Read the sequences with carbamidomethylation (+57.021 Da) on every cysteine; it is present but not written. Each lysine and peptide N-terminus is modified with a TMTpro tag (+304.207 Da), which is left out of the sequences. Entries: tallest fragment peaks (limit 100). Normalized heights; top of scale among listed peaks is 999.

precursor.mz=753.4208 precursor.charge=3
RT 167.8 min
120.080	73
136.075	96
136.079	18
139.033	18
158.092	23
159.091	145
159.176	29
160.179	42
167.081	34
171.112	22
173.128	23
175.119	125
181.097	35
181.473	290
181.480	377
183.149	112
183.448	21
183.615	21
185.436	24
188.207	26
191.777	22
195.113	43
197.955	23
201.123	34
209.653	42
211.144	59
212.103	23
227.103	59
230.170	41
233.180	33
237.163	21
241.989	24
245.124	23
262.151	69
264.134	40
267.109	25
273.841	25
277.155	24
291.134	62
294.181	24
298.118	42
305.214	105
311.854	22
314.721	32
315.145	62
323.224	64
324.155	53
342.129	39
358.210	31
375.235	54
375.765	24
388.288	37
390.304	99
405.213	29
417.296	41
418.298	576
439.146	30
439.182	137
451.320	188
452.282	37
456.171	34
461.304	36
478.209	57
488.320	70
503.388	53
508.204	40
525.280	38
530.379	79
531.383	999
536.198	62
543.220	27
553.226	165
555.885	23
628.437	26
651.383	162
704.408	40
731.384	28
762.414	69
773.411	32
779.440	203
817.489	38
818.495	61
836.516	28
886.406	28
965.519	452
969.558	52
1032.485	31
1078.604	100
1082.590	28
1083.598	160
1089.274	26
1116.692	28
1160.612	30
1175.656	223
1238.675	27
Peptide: LLPPEDNPLWQYLLSR
Chance of being right: 0.99
Alternatives: none in contention
PTMs: only the fixed ones; Elemental formula: C100[13C]7H165N23[15N]2O28; Precursor error: -1.1 ppm; Intensity explained: 66%; Backbone bonds with an ion: 13 of 15; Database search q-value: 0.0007; Organism: Mus musculus
Annotation: [(175.12, "y1"), (262.15, "y2"), (375.24, "y3"), (488.32, "y4"), (651.38, "y5"), (779.44, "y6"), (965.52, "y7"), (1078.60, "y8"), (1175.66, "y9"), (418.30, "b1"), (531.38, "b2"), (628.44, "b3"), (969.56, "b6"), (1083.60, "b7"), (158.09, "y1-NH3"), (245.12, "y2-NH3"), (358.21, "y3-NH3"), (762.41, "y6-NH3"), (836.52, "b5-H2O"), (390.30, "a1"), (503.39, "a2"), (173.13, "internal LS-CO"), (183.15, "internal LP-CO"), (195.11, "internal PP"), (201.12, "internal LS"), (211.14, "internal LP"), (212.10, "internal NP"), (227.10, "internal PE"), (277.16, "internal YL"), (315.15, "internal WQ"), (324.16, "internal PPE"), (342.13, "internal PED"), (405.21, "internal QYL"), (439.18, "internal PPED"), (456.17, "internal PEDN"), (478.21, "internal WQY"), (525.28, "internal PLWQ"), (553.23, "internal PPEDN"), (136.08, "imm(Y)"), (159.09, "imm(W)"), (305.21, "intact tag")]

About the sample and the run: Organisms in this study: Homo sapiens and Mus musculus. Sample details: run type: fraction series; material: hippocampus; tmt channels: wild type and Crbn knockout mice (4 each); fraction: 10. The proteins underwent trypsin digestion. Measured on Orbitrap Eclipse (HCD).